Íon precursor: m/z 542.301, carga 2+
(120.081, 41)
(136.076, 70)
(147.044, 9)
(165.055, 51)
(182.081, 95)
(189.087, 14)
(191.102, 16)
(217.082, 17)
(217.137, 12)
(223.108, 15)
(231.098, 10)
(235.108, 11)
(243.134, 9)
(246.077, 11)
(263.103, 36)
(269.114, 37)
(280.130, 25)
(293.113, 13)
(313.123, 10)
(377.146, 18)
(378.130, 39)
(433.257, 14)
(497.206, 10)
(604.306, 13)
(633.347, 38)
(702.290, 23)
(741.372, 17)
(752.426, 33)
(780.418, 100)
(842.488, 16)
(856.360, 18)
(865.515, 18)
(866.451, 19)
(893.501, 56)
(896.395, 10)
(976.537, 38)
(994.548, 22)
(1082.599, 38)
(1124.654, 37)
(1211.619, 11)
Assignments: 120.081 -> F immonium | 191.102 -> y2 | 633.347 -> b5 | 752.426 -> a6 | 780.418 -> b6 | 893.501 -> b7 | 976.537 -> b8-H2O | 994.548 -> b8
First choice: RPLHEFITA 95%
Modified residues: none | Molecular formula: C50H78N14O13 | Monoisotopic mass: 1082.5873 Da | Share of listed intensity explained: 31% | Backbone bonds with an ion: 4 of 8 | Source protein: Condensin-2 complex subunit G2 (NCAPG2, Q86XI2) | Neutral mass: 1082.587 Da | Order not shown by the fragments: R1-E5

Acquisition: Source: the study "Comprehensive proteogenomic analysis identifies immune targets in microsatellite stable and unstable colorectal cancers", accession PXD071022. The material is from Homo sapiens. The sample: material: primary tumor tissue (large intestine); clinical group: mucinous adenocarcinoma; extract: HLA class I peptides (W6/32 immunoprecipitation). The peptides under study were measured in the absence of a protease digestion step. Spectra were acquired on Orbitrap Ascend.